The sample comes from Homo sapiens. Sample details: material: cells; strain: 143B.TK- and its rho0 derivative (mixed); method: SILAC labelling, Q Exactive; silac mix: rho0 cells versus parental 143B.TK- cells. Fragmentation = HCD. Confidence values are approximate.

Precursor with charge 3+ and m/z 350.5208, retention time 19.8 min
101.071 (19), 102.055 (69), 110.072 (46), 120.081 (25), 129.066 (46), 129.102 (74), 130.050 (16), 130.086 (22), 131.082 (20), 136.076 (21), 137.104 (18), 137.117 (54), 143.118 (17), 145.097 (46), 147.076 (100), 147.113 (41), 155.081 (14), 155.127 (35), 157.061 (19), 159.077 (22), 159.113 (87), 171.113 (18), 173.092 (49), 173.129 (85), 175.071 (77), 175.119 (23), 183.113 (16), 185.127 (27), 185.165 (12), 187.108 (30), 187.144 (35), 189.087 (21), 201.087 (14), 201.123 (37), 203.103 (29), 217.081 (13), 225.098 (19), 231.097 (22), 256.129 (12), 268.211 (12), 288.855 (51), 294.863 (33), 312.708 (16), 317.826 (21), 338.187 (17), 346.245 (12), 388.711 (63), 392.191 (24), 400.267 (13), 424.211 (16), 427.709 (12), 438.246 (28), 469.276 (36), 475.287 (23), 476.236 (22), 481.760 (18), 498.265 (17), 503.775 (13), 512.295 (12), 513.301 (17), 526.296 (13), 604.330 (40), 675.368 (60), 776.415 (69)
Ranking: {"SSVTAEEAKK": "99%"}
Mass error: +0.5 ppm; Explained intensity: 37%; Bonds covered: 8 of 9; Protein: X-ray repair cross-complementing protein 5 (XRCC5, P13010); Residues: 694-703
Matched peaks: 147.113: y1 +K | 346.245: y3 +AK | 475.287: y4 +E | 604.330: y5 +E | 675.368: y6 +A | 338.187: y6++ | 776.415: y7 +T | 388.711: y7++ | 438.246: y8++ +V | 481.760: y9++ +S | 175.071: b2 +SS | 129.102: y1-H2O | 130.086: y1-NH3 | 157.061: b2-H2O | 256.129: b3-H2O | 147.076: a2 | 102.055: imm E